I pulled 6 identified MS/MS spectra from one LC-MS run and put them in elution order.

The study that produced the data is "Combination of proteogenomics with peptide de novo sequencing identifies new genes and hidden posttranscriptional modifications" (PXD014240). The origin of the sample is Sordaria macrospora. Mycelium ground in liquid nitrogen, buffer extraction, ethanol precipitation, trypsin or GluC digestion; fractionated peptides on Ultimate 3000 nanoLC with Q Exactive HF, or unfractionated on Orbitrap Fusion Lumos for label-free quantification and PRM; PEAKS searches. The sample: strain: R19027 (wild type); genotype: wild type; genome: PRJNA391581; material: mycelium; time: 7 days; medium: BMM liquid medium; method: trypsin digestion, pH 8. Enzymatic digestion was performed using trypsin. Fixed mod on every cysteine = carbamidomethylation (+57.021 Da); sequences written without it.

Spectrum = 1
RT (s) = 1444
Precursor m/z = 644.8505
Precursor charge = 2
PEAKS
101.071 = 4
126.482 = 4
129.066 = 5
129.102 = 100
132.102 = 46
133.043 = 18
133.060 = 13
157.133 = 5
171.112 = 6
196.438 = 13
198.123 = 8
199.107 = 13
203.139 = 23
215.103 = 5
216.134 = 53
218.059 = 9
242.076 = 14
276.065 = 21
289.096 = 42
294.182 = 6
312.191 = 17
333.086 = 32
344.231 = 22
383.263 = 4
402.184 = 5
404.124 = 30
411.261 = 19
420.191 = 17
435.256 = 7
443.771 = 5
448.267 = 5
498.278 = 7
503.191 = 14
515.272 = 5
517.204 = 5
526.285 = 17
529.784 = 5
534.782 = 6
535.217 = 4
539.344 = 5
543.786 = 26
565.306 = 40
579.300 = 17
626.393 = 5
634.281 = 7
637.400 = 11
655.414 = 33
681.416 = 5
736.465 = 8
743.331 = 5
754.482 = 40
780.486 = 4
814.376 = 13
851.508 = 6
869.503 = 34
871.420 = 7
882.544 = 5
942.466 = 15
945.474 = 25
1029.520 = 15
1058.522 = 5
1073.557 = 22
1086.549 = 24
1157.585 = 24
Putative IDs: {"SKKPTIVDCGAL": "99%"}
Peak identities: 216.134 is b2, 132.102 is y1, 289.096 is CGA internal, 754.482 is b7, 869.503 is b8, 655.414 is b6, 333.086 is DCG internal, 404.124 is DCGA internal, 543.786 is b10++, 945.474 is y9, 1157.585 is b11, 1086.549 is b10, 203.139 is y2, 1073.557 is y10, 344.231 is b3, 276.065 is DC internal, 411.261 is PTIV internal, 133.043 is immonium C(cam), 420.191 is y4, 312.191 is PTI internal, 526.285 is PTIVD internal, 579.300 is b11++, 1029.520 is b9, 199.107 is b2-NH3, 637.400 is b6-H2O, 218.059 is CG internal, 198.123 is b2-H2O, 736.465 is b7-H2O, 435.256 is b8++, 634.281 is y6, 294.182 is PTI-H2O internal, 534.782 is b10-H2O++, 851.508 is b8-H2O, 517.204 is y5-H2O, 129.066 is GA internal, 515.272 is b9++, 215.103 is VD internal, 101.071 is GA-CO internal, 535.217 is y5

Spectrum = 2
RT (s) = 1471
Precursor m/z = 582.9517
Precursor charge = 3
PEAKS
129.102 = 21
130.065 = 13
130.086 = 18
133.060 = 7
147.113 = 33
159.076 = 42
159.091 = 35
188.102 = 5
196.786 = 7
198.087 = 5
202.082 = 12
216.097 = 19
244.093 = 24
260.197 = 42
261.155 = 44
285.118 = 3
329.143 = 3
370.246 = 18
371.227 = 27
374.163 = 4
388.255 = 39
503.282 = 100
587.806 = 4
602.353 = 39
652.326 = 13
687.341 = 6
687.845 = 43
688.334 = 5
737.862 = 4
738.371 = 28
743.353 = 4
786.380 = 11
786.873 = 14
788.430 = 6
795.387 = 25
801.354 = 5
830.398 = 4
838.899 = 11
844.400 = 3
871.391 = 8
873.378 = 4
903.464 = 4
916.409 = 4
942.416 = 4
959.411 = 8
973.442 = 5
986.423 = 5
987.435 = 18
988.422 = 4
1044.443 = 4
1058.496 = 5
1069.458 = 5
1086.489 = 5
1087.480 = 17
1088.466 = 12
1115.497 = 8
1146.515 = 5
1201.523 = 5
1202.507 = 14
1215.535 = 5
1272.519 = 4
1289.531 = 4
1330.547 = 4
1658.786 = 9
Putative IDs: {"ASNTAERDNWVN[Deamidated]QLK": "98%"}
Peak identities: 503.282 is y4, 260.197 is y2, 159.076 is b2, 388.255 is y3, 602.353 is y5, 159.091 is immonium W, 147.113 is y1, 371.227 is y3-NH3, 244.093 is N[Deamidated]Q internal, 129.102 is y1-H2O, 216.097 is NT internal, 130.086 is y1-NH3, 370.246 is y3-H2O, 202.082 is SN internal, 786.380 is y13-NH3++, 1658.786 is y14-NH3, 959.411 is b9, 687.341 is y11++, 788.430 is y6, 198.087 is NT-H2O internal, 188.102 is NT-CO internal, 737.862 is y12++, 374.163 is b4

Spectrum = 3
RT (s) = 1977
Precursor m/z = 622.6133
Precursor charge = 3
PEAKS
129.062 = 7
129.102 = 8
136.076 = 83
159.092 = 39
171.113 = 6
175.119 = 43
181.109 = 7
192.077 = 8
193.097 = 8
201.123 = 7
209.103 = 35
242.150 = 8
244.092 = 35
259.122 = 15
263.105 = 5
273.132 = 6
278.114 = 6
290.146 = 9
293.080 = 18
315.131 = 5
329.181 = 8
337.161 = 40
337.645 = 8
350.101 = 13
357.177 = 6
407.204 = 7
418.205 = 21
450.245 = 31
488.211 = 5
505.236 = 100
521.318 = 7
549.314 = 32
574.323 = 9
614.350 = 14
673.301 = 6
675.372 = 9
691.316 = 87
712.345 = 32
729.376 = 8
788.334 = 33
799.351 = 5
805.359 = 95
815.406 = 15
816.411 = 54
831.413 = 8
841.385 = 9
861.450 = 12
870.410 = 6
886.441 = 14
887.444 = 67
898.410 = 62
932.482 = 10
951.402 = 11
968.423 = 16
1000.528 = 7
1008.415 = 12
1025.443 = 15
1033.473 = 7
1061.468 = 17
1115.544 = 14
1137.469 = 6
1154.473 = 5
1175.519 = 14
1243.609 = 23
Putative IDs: {"AHQLVM[Dioxidation]EGYNWSQDR": "90%"}
Peak identities: 505.236 is y4, 805.359 is y6, 691.316 is y5, 136.076 is immonium Y, 898.410 is b8, 175.119 is y1, 337.161 is b3, 159.092 is immonium W, 209.103 is b2, 244.092 is QD internal, 788.334 is y6-NH3, 712.345 is b6, 549.314 is b5, 450.245 is b4, 418.205 is y3, 293.080 is M[Dioxidation]E internal, 1061.468 is b9, 968.423 is y7, 1025.443 is y8, 1175.519 is b10, 350.101 is M[Dioxidation]EG internal, 1008.415 is y8-NH3, 951.402 is y7-NH3, 841.385 is b7, 290.146 is y2, 242.150 is QL internal, 337.645 is y5-NH3++, 1033.473 is a9, 181.109 is a2, 521.318 is a5, 870.410 is a8, 278.114 is YN internal, 673.301 is y5-H2O, 1137.469 is y9-NH3, 488.211 is y4-NH3, 263.105 is VM[Dioxidation] internal

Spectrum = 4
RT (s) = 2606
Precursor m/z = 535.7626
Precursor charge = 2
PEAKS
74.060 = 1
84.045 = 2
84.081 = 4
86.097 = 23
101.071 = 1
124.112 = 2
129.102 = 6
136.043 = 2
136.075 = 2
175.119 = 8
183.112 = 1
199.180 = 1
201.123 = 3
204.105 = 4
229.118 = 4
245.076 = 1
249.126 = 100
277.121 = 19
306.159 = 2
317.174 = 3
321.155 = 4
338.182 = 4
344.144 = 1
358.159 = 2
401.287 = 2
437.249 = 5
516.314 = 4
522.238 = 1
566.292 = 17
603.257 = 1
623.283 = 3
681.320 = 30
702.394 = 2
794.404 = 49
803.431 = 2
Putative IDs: {"M[Dioxidation]ILDEVYR": "85%", "something else": "15%"}
Peak identities: 249.126 is a2, 794.404 is y6, 681.320 is y5, 86.097 is immonium L/I, 277.121 is b2, 566.292 is y4, 175.119 is y1, 437.249 is y3, 229.118 is LD internal, 338.182 is y2, 321.155 is y2-NH3, 201.123 is LD-CO internal, 84.045 is immonium E-H2O, 358.159 is LDE internal, 136.043 is a1, 136.075 is immonium Y, 245.076 is DE internal, 344.144 is DEV internal

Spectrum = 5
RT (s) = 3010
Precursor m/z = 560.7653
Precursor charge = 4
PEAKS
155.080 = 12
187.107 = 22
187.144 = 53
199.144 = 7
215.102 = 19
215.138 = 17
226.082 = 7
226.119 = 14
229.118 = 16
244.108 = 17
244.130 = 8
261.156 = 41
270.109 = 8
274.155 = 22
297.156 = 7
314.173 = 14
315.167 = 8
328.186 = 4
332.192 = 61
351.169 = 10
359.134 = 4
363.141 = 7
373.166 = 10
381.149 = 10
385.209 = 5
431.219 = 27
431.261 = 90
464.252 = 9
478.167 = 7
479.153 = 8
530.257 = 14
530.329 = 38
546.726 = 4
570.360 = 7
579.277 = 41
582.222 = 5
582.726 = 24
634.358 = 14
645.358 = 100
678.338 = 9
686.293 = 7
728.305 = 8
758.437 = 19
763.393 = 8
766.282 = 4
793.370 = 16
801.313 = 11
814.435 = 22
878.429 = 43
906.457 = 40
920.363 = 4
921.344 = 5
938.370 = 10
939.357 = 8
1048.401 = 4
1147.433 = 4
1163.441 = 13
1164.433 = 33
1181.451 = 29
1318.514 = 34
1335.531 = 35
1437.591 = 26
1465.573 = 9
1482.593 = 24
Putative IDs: {"QDHN[Deamidated]GFTHQDPGFLDVVANK": "95%"}
Peak identities: 645.358 is y6, 431.261 is y4, 332.192 is y3, 261.156 is y2, 530.329 is y5, 1335.531 is b12, 1318.514 is b12-NH3, 1164.433 is b10-NH3, 1181.451 is b10, 1482.593 is b13, 582.726 is b10-NH3++, 187.107 is DV-CO internal, 215.102 is DV internal, 758.437 is y7, 229.118 is LD internal, 530.257 is PGFLD internal, 314.173 is y6-H2O++, 1163.441 is b10-H2O, 155.080 is PG internal, 801.313 is b7, 381.149 is b3, 938.370 is b8, 1465.573 is b13-NH3, 270.109 is DPG internal, 315.167 is y3-NH3, 479.153 is b4-NH3, 244.130 is y2-NH3, 226.082 is b2-H2O, 363.141 is b3-H2O, 199.144 is VV internal, 478.167 is b4-H2O, 921.344 is b8-NH3, 582.222 is b10-H2O++, 385.209 is DVVA internal, 328.186 is LDV internal, 920.363 is b8-H2O

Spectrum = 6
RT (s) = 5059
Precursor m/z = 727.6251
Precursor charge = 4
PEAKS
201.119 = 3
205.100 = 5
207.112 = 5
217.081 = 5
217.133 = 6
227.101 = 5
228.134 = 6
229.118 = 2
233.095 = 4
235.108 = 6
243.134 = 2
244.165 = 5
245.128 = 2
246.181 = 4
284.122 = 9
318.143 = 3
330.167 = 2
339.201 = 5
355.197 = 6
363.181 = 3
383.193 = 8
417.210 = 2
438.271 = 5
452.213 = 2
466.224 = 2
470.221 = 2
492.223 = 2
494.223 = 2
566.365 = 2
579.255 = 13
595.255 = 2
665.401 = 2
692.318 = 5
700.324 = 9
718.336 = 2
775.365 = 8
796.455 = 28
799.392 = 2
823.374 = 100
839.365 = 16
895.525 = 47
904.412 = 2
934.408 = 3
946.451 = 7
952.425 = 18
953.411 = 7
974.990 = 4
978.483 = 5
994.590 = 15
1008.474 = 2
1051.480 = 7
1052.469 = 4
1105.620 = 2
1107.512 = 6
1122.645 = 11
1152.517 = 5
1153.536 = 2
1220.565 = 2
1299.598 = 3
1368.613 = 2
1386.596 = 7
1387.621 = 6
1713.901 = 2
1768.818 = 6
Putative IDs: {"TDLKPLQVVQP[Oxidation]EGVSFTVEPFSEMGR picked at isotope +1": "90%"}
Peak identities: 823.374 is y7, 895.525 is b8, 796.455 is b7, 952.425 is y8, 994.590 is b9, 579.255 is y5, 1122.645 is b10, 1051.480 is y9, 235.108 is SF internal, 228.134 is QV internal, 217.133 is PF-CO internal, 1152.517 is y10, 227.101 is EP internal, 207.112 is SF-CO internal, 438.271 is PLQV internal, 339.201 is PLQ internal, 217.081 is b2, 363.181 is y3, 1299.598 is y11, 934.408 is y8-H2O, 470.221 is VQP[Oxidation]E internal, 665.401 is PLQVVQ internal, 330.167 is b3, 492.223 is y4, 229.118 is DL internal, 1368.613 is y12-H2O, 245.128 is PF internal, 1105.620 is b10-NH3